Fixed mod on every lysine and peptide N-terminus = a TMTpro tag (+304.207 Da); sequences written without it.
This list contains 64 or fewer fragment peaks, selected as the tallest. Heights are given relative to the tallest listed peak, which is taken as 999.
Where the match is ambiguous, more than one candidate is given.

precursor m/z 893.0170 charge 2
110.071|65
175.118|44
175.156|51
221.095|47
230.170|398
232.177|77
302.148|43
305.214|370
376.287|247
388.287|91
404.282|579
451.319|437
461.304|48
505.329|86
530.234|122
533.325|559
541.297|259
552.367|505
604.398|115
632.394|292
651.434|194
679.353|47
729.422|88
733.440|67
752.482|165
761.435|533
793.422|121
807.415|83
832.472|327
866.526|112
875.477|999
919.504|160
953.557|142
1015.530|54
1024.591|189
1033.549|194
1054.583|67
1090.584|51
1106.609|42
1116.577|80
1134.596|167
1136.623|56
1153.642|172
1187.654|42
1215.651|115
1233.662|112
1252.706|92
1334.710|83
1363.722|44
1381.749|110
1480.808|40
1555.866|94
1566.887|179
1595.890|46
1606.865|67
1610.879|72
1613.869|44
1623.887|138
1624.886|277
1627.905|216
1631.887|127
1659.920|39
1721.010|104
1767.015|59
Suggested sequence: VEVEASNTVTK, almost certain
Theoretical neutral mass: 1784.0177 Da
Precursor error: +1.0 ppm
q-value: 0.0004
From protein: Cadherin-related family member 5 (Cdhr5, Q8VHF2)
Species: Mus musculus
Neutral mass: 1784.019 Da
Stretches of unproven order: none
Assignments: 451.319 [y1]; 552.367 [y2]; 651.434 [y3]; 752.482 [y4]; 866.526 [y5]; 953.557 [y6]; 1024.591 [y7]; 1153.642 [y8]; 1252.706 [y9]; 1381.749 [y10]; 404.282 [b1]; 533.325 [b2]; 632.394 [b3]; 761.435 [b4]; 832.472 [b5]; 919.504 [b6]; 1033.549 [b7]; 1134.596 [b8]; 1233.662 [b9]; 1334.710 [b10]; 1015.530 [b7-H2O]; 1116.577 [b8-H2O]; 1215.651 [b9-H2O]; 376.287 [a1]; 505.329 [a2]; 604.398 [a3]; 733.440 [a4]; 305.214 [intact tag]

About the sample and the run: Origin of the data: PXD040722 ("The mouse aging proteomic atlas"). organism=Mus musculus. Conditions of this sample: strain: C57BL/6J; genotype: wild type; mixed in run: ages 6, 15, 24 and 30 months. enzyme=trypsin. The experiment used Orbitrap Fusion Lumos as its mass spectrometer.